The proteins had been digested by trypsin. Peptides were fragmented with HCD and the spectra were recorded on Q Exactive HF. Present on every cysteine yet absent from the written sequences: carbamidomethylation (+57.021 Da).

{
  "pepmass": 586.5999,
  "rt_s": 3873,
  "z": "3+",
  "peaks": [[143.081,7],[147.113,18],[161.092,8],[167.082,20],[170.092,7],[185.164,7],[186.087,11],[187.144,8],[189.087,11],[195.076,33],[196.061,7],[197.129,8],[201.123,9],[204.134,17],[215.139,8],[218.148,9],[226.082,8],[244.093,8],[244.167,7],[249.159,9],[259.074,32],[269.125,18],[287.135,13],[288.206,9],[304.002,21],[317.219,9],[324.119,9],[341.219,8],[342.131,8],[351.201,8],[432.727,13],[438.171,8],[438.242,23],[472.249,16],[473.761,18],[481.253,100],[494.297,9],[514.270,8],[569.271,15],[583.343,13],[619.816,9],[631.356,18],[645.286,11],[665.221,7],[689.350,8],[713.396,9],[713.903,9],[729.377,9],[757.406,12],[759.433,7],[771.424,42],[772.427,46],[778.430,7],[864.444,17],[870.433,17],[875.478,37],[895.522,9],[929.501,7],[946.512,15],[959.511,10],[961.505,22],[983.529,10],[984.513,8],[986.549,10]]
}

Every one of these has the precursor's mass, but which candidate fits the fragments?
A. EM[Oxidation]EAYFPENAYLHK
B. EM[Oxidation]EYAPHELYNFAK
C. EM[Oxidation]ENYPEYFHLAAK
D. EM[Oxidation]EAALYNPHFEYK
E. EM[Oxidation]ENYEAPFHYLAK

Selected: E, EM[Oxidation]ENYEAPFHYLAK.

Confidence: high, 99%
Ion assignments: 875.48 -> y7 | 259.07 -> b2-18 | 438.24 -> y7(2+) | 473.76 -> y8(2+) | 631.36 -> y5 | 147.11 -> y1 | 946.51 -> y8 | 619.82 -> y10(2+) | 201.12 -> y2-17 | 218.15 -> y2 | 494.30 -> y4 | 342.13 -> b3-64 | 778.43 -> y6 | 665.22 -> b5-18